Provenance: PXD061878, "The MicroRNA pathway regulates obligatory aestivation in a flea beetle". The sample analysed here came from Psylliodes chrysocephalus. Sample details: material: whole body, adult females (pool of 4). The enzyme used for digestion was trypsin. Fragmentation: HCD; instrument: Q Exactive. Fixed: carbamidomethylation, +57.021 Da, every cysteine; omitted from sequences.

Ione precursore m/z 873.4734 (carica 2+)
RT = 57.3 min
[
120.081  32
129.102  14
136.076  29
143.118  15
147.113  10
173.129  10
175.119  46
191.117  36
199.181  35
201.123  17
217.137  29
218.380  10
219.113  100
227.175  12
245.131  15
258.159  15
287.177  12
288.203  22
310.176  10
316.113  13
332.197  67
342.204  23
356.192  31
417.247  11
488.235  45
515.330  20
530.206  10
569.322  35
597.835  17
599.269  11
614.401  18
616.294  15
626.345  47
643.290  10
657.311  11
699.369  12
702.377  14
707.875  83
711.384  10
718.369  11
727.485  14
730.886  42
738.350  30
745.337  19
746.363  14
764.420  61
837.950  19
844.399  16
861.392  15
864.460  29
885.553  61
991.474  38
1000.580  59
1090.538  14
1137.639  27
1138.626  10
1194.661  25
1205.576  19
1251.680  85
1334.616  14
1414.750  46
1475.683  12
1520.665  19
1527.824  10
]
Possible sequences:
1) AFLYGGHDGTIVNLLR, probability 99%
Molecular formula: C80H124N22O22 | Calculated mass: 1744.9261 Da | Bonds covered: 13 of 15 | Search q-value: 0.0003 | Measured neutral mass: 1744.932 Da | Order not fixed by the main ion series: G9-T10, N13-L14
Annotation: 120.081: imm(F); 136.076: imm(Y); 175.119: y1; 191.117: a2; 219.113: b2; 288.203: y2; 332.197: b3; 515.330: y4; 569.322: y10²⁺; 597.835: y11²⁺; 614.401: y5; 626.345: y12²⁺; 699.369: y13-NH3²⁺; 707.875: y13²⁺; 718.369: a7; 727.485: y6; 746.363: b7; 764.420: y14²⁺; 837.950: y15²⁺; 861.392: b8; 864.460: parent-H2O²⁺; 885.553: y8; 1000.580: y9; 1137.639: y10; 1194.661: y11; 1251.680: y12; 1414.750: y13; 1527.824: y14
Probably mixed in: LLDAEDVFVEQPDEK/2 at m/z 873.92, with 147.113: y1; 227.175: b2; 342.204: b3; 488.235: y4; 616.294: y5; 657.311: b6; 745.337: y6; 991.474: y8; 1090.538: y9; 1205.576: y10; 1334.616: y11